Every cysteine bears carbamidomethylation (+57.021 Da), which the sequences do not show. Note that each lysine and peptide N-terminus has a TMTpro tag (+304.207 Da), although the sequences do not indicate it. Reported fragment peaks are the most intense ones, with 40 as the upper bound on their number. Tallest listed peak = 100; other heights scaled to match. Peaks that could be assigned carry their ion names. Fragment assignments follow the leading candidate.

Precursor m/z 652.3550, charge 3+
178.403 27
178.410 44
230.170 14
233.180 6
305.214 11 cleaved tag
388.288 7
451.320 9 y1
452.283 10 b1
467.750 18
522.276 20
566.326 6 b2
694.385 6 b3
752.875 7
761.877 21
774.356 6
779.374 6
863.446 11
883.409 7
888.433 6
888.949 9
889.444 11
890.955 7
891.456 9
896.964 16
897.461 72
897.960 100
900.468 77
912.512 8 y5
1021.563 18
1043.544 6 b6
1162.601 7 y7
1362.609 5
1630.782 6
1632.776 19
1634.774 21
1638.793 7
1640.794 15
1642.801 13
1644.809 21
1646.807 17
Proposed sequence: FNQVLDQFGEK and a sodium ion in place of a proton (+21.982 Da), position not fixed by the fragments, tentative, 40%; something unlisted, tentative, 60%
Precursor neutral mass: 1954.043 Da

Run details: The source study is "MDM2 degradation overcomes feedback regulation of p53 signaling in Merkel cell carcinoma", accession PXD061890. Species sampled: Homo sapiens. The proteins underwent trypsin digestion. Note that the data were acquired on Orbitrap Fusion Lumos with HCD fragmentation.